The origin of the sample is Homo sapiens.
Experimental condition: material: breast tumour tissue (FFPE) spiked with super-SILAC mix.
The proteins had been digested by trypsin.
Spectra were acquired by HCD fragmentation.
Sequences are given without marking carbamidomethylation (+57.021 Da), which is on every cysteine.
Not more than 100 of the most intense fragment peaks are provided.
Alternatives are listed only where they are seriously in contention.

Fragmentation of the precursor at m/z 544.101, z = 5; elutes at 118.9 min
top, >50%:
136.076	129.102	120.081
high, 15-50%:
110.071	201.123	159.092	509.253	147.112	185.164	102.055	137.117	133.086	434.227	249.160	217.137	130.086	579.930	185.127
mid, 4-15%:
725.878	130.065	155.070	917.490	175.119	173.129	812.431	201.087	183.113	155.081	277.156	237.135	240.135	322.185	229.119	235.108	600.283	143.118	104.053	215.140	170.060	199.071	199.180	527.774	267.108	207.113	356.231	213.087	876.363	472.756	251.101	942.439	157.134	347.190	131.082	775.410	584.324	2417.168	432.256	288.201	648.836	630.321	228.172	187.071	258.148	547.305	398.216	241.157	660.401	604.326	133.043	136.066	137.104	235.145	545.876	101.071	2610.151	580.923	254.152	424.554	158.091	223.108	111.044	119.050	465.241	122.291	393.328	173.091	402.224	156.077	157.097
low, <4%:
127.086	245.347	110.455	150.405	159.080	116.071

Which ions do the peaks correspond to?
m/z 136.076: immonium Y
m/z 129.102: y1-18
m/z 110.071: immonium H
m/z 147.112: y1
m/z 102.055: immonium E
m/z 434.227: y4
m/z 249.160: a2
m/z 130.086: y1-17
m/z 725.878: y13^2
m/z 130.065: y2-17^2
m/z 917.490: y8
m/z 812.431: b7
m/z 277.156: b2
m/z 322.185: y6-17^2
m/z 527.774: y9^2
m/z 347.190: y3
m/z 775.410: b15^2
m/z 584.324: b11^2
m/z 648.836: y11^2
m/z 258.148: y2-18
m/z 547.305: y5
m/z 660.401: y6
m/z 101.071: immonium Q
m/z 465.241: y12^3

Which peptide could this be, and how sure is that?
LYVHEAVKAGVVGPELHEQLLSAEK
ID confidence: 0.99
Also possible: none found

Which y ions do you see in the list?
y1, y3, y4, y5, y6, y8, y9, y11, y12 and y13.

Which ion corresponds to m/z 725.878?
The ion at m/z 725.878 is y13^2, corresponding to the last 13 residues (GPELHEQLLSAEK), charge 2+.

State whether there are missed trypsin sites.
missed=1; after K8.